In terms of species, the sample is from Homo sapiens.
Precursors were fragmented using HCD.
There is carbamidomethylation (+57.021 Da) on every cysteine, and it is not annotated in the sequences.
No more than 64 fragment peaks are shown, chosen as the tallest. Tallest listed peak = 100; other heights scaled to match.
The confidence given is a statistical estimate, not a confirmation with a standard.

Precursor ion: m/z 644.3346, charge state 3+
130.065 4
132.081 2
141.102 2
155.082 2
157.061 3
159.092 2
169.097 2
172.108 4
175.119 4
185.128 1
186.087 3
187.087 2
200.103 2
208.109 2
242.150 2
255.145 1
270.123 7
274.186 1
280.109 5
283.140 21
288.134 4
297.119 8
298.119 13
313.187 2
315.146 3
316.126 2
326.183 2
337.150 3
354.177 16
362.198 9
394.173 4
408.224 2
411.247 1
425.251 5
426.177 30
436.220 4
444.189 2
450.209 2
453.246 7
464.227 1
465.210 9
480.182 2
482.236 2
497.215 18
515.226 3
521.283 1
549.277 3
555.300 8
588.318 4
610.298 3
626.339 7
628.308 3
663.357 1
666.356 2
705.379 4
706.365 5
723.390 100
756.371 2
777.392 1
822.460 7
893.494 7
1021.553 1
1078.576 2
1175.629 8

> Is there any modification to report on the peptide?
No, none to report.

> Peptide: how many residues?
It contains 18 residues.

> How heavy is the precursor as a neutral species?
Multiplying (m/z − 1.00728) by 3 gives a neutral mass of 1929.982 Da.

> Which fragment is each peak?
y1 = 175.119; y2 = 274.186; y3 = 411.247; y5 = 555.300; y6 = 626.339; y7 = 723.390; y7^2 = 362.198; y8 = 822.460; y9 = 893.494; y10 = 1021.553; y11 = 1078.576; y12 = 1175.629; y12^2 = 588.318; b2 = 316.126; b3 = 444.189; b4 = 515.226; b5 = 628.308; b6 = 756.371; y7-H2O = 705.379; y7-NH3 = 706.365; b2-H2O = 298.119; b3-H2O = 426.177; b4-H2O = 497.215; b5-H2O = 610.298; a2 = 288.134; int(PA-CO) = 141.102; int(PG) = 155.082; int(PA) = 169.097; int(QA-CO) = 172.108; int(AL) = 185.128; int(GQ) = 186.087; int(QA) = 200.103; int(LQ) = 242.150; int(QPG) = 283.140; int(QAL) = 313.187; int(WQ) = 315.146; int(PGQA) = 354.177; int(PAGSH) = 450.209; int(PGQAV) = 453.246; int(PAGSHV) = 549.277; immonium W = 159.092

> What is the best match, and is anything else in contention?
EWQALQPGQAVPAGSHVR (confidence 0.99)

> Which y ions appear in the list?
y1, y2, y3, y5, y6, y7, y8, y9, y10, y11 and y12.